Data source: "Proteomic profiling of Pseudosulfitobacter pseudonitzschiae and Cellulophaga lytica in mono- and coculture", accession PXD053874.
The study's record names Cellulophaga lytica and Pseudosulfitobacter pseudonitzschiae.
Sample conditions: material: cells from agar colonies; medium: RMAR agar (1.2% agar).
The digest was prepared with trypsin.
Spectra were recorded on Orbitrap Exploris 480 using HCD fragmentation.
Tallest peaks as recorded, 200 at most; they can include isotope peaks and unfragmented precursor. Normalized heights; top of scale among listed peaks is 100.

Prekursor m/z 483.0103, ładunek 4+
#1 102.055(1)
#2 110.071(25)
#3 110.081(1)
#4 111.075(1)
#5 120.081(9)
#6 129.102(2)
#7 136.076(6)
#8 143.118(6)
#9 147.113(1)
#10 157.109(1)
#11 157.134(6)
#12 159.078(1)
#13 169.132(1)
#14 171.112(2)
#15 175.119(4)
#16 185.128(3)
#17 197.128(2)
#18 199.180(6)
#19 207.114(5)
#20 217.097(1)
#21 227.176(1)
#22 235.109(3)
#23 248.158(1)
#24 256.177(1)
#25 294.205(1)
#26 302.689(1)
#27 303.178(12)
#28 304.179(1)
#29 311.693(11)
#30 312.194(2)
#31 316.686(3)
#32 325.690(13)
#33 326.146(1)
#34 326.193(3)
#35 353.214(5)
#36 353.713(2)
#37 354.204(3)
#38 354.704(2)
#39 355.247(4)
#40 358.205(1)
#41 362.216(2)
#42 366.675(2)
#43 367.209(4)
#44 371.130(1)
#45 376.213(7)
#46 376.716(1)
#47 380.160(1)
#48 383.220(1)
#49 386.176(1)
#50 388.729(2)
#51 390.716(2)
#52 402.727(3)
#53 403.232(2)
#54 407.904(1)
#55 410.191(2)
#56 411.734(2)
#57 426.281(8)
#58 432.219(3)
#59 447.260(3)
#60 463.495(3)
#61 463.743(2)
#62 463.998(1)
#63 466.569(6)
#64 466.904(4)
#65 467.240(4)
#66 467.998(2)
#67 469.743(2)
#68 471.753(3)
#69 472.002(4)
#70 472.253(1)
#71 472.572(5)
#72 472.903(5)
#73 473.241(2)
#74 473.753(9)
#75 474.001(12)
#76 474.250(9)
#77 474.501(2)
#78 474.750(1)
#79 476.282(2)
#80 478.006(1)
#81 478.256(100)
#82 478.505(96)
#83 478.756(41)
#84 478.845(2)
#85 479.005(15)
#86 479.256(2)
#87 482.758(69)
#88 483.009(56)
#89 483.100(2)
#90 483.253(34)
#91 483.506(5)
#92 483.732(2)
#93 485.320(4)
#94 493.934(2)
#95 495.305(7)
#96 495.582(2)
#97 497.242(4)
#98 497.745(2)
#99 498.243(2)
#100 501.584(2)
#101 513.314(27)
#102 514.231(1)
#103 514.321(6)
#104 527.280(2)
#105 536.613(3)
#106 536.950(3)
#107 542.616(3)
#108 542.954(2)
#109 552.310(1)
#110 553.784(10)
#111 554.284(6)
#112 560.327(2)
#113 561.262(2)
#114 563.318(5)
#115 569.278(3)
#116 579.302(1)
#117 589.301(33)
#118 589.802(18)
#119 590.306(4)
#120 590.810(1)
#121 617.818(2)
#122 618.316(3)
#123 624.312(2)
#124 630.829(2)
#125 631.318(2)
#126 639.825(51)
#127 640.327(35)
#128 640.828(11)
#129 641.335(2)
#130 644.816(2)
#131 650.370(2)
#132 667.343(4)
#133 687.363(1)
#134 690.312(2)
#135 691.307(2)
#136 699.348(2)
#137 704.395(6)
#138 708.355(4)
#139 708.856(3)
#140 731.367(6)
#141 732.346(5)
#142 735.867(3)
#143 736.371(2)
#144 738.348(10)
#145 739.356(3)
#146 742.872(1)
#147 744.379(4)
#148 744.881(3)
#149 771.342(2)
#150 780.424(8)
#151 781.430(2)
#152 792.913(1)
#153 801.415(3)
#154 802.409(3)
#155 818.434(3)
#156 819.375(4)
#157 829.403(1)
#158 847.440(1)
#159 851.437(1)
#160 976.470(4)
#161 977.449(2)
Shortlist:
* RVVASHTAIFREEEQR at M+1: fairly high
Intensity explained: 71%; Precursor neutral mass: 1928.012 Da (M+1 peak)
Marked peaks:
immonium E 102.055
immonium H 110.071
immonium H+i 111.075
b2-NH3(2+) 120.081
int(VA-CO) 143.118
y1-H2O 157.109
int(AI-CO) 157.134
int(AS) 159.078
int(VA) 171.112
y1 175.119
int(AI) 185.128
b5-H2O(2+) 248.158
b2 256.177
y2 303.178
int(FR) 304.179
b6-H2O(2+) 316.686
b6(2+) 325.690
int(SHT) 326.146
b6(2+)+i 326.193
b3 355.247
b7-H2O(2+) 367.209
b7(2+) 376.213
b7(2+)+i 376.716
b8-H2O(2+) 402.727
b8(2+) 411.734
b4 426.281
y3 432.219
y11(3+) 472.572
y11(3+)+i 472.903
y11(3+)+2i 473.241
prec-H2O(4+) 478.256
prec-NH3(4+) 478.505
prec-NH3(4+)+i 478.756
prec-NH3(4+)+2i 479.005
prec-NH3(4+)+3i 479.256
prec(4+) 482.758
prec(4+)+i 483.009
a5 485.320
b5-H2O 495.305
y7(2+) 497.242
y7(2+)+i 497.745
y7(2+)+2i 498.243
y12(3+) 501.584
b5 513.314
b5+i 514.321
b14(3+) 542.616
b14(3+)+i 542.954
y8(2+) 553.784
y8(2+)+i 554.284
y4 561.262
y9(2+) 589.301
y9(2+)+i 589.802
y9(2+)+2i 590.306
y9(2+)+3i 590.810
y10-NH3(2+) 631.318
y10(2+) 639.825
y10(2+)+i 640.327
y10(2+)+2i 640.828
y10(2+)+3i 641.335
b6 650.370
y5 690.312
y11-H2O(2+) 699.348
y11(2+) 708.355
y11(2+)+i 708.856
y12-H2O(2+) 742.872